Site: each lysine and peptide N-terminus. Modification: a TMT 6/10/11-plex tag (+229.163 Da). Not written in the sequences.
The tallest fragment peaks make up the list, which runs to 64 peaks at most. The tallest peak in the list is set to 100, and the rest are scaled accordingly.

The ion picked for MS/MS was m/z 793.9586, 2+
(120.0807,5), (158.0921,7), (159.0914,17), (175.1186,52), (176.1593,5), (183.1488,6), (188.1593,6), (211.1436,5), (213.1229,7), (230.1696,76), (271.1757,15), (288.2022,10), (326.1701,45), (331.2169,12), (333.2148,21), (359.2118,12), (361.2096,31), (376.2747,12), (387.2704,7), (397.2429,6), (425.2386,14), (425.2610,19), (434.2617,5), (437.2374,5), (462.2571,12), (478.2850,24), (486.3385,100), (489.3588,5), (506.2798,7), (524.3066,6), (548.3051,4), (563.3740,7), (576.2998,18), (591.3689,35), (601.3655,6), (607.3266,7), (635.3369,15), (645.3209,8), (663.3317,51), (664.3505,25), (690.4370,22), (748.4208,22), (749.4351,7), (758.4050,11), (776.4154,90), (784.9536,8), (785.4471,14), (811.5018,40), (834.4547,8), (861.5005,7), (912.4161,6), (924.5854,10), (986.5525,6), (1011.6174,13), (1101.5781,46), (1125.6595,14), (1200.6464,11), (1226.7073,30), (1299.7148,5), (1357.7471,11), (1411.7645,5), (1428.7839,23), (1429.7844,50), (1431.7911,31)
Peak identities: [(175.1186, "y1 +R"), (288.2022, "y2 +L"), (387.2704, "y3 +V"), (486.3385, "y4 +V"), (601.3655, "y5 +D"), (811.5018, "y7 +PI"), (924.5854, "y8 +L"), (1011.6174, "y9 +S"), (1125.6595, "y10 +N"), (1226.7073, "y11 +T"), (361.2096, "b1 +M"), (462.2571, "b2 +T"), (576.2998, "b3 +N"), (663.3317, "b4 +S"), (776.4154, "b5 +L"), (986.5525, "b7 +PI"), (1101.5781, "b8 +D"), (1200.6464, "b9 +V"), (1299.7148, "b10 +V"), (158.0921, "y1-NH3"), (271.1757, "y2-NH3"), (645.3209, "b4-H2O"), (758.4050, "b5-H2O"), (333.2148, "a1"), (434.2617, "a2"), (548.3051, "a3"), (635.3369, "a4"), (748.4208, "a5"), (784.9536, "precursor-H2O^2"), (785.4471, "precursor-NH3^2"), (183.1488, "int(LP-CO)"), (211.1436, "int(LP)"), (326.1701, "int(PID)"), (425.2386, "int(PIDV)"), (524.3066, "int(PIDVV)"), (230.1696, "cleaved tag")]
Call: MTNSLPIDVVLR
Match probability: 99%
Mods: only the fixed ones | Theoretical neutral mass: 1585.9065 Da | Cleavages seen: 10 of 11 | Protein match: Apolipoprotein lipid transfer particle (Apoltp, Q7KTG2) | Location: 2386-2397 | Organism: Drosophila melanogaster | Neutral mass: 1585.903 Da | Order taken from the database: P6-I7

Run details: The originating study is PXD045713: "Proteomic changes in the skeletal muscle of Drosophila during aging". The specimen is from Drosophila melanogaster. Experimental condition: run type: fraction series; strain: w1118; material: thorax (skeletal muscle), male; mixed conditions: age 1 week and 8 weeks; fraction: 2. The peptides come from proteins digested with trypsin. These are HCD spectra acquired on Orbitrap Fusion.